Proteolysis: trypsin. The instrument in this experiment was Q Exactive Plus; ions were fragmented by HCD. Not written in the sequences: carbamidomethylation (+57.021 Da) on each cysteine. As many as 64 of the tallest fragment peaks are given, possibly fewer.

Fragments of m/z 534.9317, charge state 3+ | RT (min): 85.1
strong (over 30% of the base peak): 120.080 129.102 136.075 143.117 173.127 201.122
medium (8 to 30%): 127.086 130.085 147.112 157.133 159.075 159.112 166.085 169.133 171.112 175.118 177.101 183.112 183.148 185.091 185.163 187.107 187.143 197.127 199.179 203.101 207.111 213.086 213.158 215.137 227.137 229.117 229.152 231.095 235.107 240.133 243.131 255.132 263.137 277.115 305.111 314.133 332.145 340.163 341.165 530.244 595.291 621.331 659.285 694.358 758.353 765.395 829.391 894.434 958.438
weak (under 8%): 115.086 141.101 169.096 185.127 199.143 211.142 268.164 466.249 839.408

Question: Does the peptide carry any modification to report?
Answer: Yes, this peptide has oxidation on M11.

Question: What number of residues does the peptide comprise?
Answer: 14 residues long.

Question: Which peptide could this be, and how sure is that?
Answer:
- SLTETLEAVEM(ox)AHR (0.99)

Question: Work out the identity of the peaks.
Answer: y1 = 175.118, y4 = 530.244, y5 = 659.285, y6 = 758.353, y7 = 829.391, y8 = 958.438, b2 = 201.122, y4-CH4SO = 466.249, y5-CH4SO = 595.291, y6-CH4SO = 694.358, y7-CH4SO = 765.395, y8-CH4SO = 894.434, b2-H2O = 183.112, a2 = 173.127, internal TET-H2O = 314.133, internal TET = 332.145

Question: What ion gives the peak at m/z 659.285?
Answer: m/z 659.285 is labelled y5, which refers to the last 5 residues (EMAHR), charge 1+.

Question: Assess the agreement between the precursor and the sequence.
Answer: The expected m/z is 534.9313, making the error +0.8 ppm.

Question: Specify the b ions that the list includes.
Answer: b2.

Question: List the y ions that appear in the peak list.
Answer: y1, y4, y5, y6, y7 and y8.